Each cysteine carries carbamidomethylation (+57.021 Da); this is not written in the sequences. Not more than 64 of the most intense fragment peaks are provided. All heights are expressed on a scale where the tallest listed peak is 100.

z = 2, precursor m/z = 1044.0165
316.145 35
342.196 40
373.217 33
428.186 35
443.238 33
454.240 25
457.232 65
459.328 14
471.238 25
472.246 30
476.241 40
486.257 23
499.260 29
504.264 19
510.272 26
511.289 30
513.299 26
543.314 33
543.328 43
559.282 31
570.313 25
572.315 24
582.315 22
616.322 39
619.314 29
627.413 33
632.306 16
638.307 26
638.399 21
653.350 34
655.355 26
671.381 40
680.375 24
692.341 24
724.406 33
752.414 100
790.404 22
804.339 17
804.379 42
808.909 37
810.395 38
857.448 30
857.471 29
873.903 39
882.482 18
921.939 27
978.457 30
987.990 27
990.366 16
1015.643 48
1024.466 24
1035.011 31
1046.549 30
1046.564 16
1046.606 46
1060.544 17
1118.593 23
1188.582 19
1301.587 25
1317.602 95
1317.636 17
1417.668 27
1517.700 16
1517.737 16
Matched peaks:
mz,ion
342.196,b3
373.217,y3
471.238,b4
510.272,y4
570.313,b5
653.350,b6-H2O
752.414,b7-H2O
808.909,y14^2
857.471,y7
921.939,y16-H2O^2
978.457,y17-H2O^2
1035.011,precursor-H2O^2
1188.582,y10
1317.602,y11
1517.737,y13
Possible peptides:
1. ILDEVTVEEDSYLAHPTR: high
Molecular formula: C91H143N23O33
Mass error: -1.6 ppm
Share of listed intensity explained: 29%
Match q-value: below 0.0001
Source protein: Pleckstrin homology domain-containing family O member 1 (PLEKHO1, Q53GL0)
Position in protein: 138-155
Order not shown by the fragments: I1-D3, T6-V7, E9-S11, Y12-A14, P16-R18

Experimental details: Source species: Homo sapiens. Sample conditions: material: esophagogastric junction tissue. Digestion protease: trypsin. Note that the instrument was autoflex.